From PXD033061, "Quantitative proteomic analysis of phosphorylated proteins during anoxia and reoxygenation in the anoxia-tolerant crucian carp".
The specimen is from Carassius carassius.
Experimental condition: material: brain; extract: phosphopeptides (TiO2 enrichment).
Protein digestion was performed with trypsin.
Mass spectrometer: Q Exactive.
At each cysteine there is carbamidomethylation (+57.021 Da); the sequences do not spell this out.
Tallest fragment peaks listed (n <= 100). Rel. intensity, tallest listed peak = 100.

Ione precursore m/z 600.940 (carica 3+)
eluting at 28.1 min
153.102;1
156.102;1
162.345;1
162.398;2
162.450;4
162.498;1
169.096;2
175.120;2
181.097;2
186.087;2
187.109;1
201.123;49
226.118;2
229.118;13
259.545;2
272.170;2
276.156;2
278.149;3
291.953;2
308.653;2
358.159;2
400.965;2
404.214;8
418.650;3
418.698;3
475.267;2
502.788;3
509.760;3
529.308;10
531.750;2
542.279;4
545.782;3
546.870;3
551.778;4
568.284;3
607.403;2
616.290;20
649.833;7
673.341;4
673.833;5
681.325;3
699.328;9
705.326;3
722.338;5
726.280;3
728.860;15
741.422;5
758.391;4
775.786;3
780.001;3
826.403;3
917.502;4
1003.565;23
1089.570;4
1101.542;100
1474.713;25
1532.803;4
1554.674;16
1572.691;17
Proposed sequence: DIEFDKQKT[+79.9663]PDGAEK
Est. probability: 0.90
Modified residues: phosphorylation on T9 | Formula: C74H118N19O31P | Theoretical neutral mass: 1799.7979 Da | Cleavages seen: 5 of 14 | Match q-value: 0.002 | Source protein: LOW QUALITY PROTEIN: microtubule-associated protein 1A-like (LOC113106275, A0A6P6PRR7) | Protein positions: 1813-1827 | Observed mass: 1799.798 Da | Residues whose order the peaks leave open: D1-I2, F4-T9, P10-D11, G12-A13, E14-K15
Assignments: y2 at 276.156 | y4 at 404.214 | y6 at 616.290 | y6^2 at 308.653 | y12^2 at 722.338 | y13 at 1572.691 | b2 at 229.118 | b3 at 358.159 | y7-H3PO4 at 699.328 | y12-H3PO4^2 at 673.341 | y13-H3PO4 at 1474.713 | y13-H2O at 1554.674 | a2 at 201.123 | parent-H3PO4^3 at 568.284